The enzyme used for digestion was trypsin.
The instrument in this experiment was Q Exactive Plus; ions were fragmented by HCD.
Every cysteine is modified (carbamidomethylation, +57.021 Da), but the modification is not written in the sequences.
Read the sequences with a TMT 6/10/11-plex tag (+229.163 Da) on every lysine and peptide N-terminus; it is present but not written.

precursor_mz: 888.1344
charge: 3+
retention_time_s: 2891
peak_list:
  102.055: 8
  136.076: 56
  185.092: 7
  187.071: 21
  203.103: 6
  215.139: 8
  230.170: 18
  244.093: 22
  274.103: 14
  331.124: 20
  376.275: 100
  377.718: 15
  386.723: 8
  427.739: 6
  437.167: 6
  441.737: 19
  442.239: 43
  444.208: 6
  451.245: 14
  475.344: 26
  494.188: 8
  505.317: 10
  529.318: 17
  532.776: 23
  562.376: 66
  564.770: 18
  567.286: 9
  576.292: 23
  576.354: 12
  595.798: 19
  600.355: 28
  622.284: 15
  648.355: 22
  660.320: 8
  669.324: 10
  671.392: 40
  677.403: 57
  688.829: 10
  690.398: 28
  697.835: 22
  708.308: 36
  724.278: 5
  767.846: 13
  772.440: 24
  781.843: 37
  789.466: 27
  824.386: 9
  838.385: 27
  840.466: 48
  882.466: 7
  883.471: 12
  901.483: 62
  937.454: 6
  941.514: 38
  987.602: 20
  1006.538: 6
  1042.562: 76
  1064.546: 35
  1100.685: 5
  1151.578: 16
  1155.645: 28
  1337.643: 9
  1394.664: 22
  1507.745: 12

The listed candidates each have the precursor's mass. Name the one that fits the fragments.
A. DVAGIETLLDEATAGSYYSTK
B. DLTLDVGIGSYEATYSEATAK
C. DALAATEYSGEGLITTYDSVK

DALAATEYSGEGLITTYDSVK, choice C. The b and y ion matches total 1 for A, 1 for B and 18 for C.

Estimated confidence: 99%
What each peak is:
| m/z | ion |
|---|---|
| 102.06 | imm. E |
| 136.08 | imm. Y |
| 185.09 | internal TT-H2O |
| 187.07 | internal GE |
| 203.10 | internal TT |
| 215.14 | internal IT |
| 230.17 | whole tag |
| 244.09 | internal GEG |
| 274.10 | internal SGE |
| 331.12 | internal SGEG |
| 376.28 | y1+ |
| 437.17 | internal EYSG |
| 475.34 | y2+ |
| 529.32 | b3+ |
| 562.38 | y3+ |
| 600.36 | b4+ |
| 671.39 | b5+ |
| 677.40 | y4+ |
| 772.44 | b6+ |
| 840.47 | y5+ |
| 882.47 | precursor-NH3+++ |
| 883.47 | b7-H2O+ |
| 901.48 | b7+ |
| 941.51 | y6+ |
| 1042.56 | y7+ |
| 1064.55 | b8+ |
| 1151.58 | b9+ |
| 1155.65 | y8+ |
| 1337.64 | b11+ |
| 1394.66 | b12+ |
| 1507.75 | b13+ |